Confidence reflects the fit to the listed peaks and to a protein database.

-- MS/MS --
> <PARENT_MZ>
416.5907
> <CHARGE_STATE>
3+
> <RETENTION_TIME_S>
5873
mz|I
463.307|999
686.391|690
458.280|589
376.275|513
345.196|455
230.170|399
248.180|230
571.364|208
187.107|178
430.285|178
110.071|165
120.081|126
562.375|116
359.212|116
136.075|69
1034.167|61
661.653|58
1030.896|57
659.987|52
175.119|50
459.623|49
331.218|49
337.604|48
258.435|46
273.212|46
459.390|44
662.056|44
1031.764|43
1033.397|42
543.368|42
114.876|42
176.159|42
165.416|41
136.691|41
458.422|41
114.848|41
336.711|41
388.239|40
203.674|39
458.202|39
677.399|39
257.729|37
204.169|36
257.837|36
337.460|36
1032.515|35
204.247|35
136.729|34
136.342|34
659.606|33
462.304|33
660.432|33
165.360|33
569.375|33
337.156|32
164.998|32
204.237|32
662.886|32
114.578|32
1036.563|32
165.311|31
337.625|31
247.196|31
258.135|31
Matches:
* [TMT6plex]-DLLDVSK[TMT6plex] [very high, 98%]
Molecular formula: C50[13C]8H100N10[15N]2O17
Calculated mass: 1246.7538 Da
Precursor error: -2.9 ppm
Explained intensity: 63%
Backbone bonds with an ion: 6 of 6
Observed mass: 1246.750 Da
Residues the ladder does not order: none
Explained peaks:
* 187.11 = int. VS
* 230.17 = whole tag
* 345.20 = b1
* 376.28 = y1
* 430.29 = a2
* 458.28 = b2
* 463.31 = y2
* 543.37 = a3
* 562.38 = y3
* 571.36 = b3
* 677.40 = y4
* 686.39 = b4

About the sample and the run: Organism(s): Mus musculus. Sample details: material: primary lung fibroblasts; tmt channels: control, hypoosmotic, hyperosmotic, low temperature, high temperature (duplicates) mixed in one run. Protein cleavage by trypsin. Instrument and fragmentation method: Q Exactive, HCD.